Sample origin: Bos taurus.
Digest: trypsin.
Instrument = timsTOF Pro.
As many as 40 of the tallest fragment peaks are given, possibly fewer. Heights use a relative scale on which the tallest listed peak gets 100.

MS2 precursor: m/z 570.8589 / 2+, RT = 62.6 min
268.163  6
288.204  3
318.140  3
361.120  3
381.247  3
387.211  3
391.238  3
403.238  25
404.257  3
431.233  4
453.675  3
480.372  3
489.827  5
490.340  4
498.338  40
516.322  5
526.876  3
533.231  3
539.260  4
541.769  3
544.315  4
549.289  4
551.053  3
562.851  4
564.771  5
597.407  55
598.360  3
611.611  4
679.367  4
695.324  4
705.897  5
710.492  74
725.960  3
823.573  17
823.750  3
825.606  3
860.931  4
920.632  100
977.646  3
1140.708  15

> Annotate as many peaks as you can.
288.204  y2 +IR
498.338  y4 +PI
597.407  y5 +V
710.492  y6 +I
823.573  y7 +I
920.632  y8 +P
977.646  y9 +G
318.140  b3 +YGP
431.233  b4 +I
544.315  b5 +I
1140.708  prec
268.163  internal GPI
381.247  internal GPII

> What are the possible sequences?
YGPIIVPIIR 99%

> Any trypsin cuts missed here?
None.

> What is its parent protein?
Cathelicidin-5 (CATHL5, P54229), residues 148 to 157.